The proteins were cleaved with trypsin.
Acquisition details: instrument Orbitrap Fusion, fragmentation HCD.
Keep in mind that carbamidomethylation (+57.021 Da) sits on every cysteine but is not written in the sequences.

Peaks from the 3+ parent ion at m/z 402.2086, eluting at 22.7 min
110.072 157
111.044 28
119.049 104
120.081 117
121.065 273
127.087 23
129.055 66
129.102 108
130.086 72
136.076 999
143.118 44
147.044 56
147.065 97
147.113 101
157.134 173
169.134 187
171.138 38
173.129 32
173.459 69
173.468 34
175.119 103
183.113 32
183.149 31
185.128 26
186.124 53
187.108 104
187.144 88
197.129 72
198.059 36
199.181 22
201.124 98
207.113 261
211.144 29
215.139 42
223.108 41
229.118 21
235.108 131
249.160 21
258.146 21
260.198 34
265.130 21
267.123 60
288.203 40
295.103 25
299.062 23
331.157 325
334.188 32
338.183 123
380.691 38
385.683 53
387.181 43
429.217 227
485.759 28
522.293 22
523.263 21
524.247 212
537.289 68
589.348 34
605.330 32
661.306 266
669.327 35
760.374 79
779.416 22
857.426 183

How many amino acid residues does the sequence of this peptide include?
Residues: 10.

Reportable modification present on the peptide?
None.

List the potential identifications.
YAIPVHGEYR
Certainty: 99%

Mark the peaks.
136.076 = imm(Y) | 331.157 = y5++ | 661.306 = y5 | 207.113 = a2 | 429.217 = y7++ | 524.247 = y4 | 169.134 = int(PV-CO) | 857.426 = y7 | 157.134 = int(AI-CO) | 110.072 = imm(H) | 235.108 = b2 | 338.183 = y2 | 175.119 = y1 | 760.374 = y6 | 197.129 = int(PV) | 380.691 = y6++ | 334.188 = int(PVH) | 183.149 = int(IP-CO) | 211.144 = int(IP) | 485.759 = y8++ | 185.128 = int(AI)

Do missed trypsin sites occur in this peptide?
No missed sites.

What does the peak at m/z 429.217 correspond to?
m/z 429.217 is due to y7++, that is, the last 7 residues (PVHGEYR), charge 2+.